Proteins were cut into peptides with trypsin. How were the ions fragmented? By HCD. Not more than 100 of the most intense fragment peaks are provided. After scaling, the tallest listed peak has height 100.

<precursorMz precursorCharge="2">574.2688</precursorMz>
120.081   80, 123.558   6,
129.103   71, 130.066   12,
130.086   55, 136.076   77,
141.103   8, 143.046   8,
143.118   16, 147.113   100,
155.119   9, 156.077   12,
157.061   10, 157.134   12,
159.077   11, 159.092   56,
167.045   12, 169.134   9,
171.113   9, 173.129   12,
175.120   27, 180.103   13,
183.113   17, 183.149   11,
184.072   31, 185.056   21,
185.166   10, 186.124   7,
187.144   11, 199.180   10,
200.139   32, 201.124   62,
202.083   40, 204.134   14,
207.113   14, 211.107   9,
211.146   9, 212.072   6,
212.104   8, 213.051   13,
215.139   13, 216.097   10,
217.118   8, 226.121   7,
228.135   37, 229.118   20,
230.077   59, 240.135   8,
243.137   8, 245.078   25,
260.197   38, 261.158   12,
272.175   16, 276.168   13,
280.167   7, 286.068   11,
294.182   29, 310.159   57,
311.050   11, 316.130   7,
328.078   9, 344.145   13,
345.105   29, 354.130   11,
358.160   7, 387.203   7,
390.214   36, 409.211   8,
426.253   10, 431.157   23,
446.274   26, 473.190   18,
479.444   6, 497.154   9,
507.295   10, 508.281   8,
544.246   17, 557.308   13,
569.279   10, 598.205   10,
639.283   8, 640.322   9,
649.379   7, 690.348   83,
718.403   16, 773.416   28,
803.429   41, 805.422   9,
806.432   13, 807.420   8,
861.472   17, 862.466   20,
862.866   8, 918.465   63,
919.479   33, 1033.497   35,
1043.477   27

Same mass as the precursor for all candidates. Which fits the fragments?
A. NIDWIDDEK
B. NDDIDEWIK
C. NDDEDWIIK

NDDIDEWIK, candidate B. The b and y ions that match come to 3 for A, 9 for B and 7 for C.

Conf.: near certain, 99%
Peak annotations: 147.11 y1 | 260.20 y2 | 446.27 y3 | 690.35 y5 | 803.43 y6 | 918.47 y7 | 1033.50 y8 | 230.08 b2 | 345.11 b3 | 129.10 y1-18 | 130.09 y1-17 | 557.31 y4-18 | 213.05 b2-17 | 328.08 b3-17 | 202.08 a2 | 344.15 internal-DDI | 358.16 internal-IDE | 431.16 internal-DEW | 473.19 internal-DIDE | 159.09 W immonium